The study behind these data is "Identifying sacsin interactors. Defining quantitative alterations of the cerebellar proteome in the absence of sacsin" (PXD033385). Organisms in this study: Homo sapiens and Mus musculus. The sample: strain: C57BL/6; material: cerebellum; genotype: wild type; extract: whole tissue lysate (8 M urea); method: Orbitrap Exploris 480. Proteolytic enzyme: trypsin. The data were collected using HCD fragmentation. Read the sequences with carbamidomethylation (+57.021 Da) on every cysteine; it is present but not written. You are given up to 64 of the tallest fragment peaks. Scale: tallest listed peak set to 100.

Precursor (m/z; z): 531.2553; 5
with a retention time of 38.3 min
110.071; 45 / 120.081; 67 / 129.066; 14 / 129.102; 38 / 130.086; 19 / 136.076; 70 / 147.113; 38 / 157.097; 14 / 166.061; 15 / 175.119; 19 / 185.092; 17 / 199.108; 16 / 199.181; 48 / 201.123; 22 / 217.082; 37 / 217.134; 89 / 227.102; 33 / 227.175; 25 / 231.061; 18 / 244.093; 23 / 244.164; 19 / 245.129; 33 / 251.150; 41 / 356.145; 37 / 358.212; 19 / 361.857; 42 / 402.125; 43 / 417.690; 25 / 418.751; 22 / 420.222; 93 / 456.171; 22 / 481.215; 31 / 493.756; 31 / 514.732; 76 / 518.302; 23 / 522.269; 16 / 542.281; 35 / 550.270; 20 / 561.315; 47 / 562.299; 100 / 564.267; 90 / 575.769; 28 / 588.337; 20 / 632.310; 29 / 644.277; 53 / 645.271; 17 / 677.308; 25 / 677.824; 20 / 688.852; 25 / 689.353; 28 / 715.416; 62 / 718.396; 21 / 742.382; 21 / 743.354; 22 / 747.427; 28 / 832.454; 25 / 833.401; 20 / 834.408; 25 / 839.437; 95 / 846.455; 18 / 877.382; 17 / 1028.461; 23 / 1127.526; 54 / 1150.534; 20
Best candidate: IHYNSHFEVPEESPFPSHAQATK - probable, 90%
Mods: none | Monoisotopic mass: 2651.2405 Da | Precursor error: -0.1 ppm | Share of listed intensity explained: 42%
Marked peaks:
immonium H 110.07
immonium F 120.08
y1-H2O 129.10
y1-NH3 130.09
immonium Y 136.08
y1 147.11
b2 251.15
int(PEE) 356.15
y10(3+) 361.86
y8(2+) 420.22
y9(2+) 493.76
b8(2+) 514.73
y10(2+) 542.28
b9(2+) 564.27
b11(2+) 677.31
y7 742.38
y8 839.44
b8 1028.46
b9 1127.53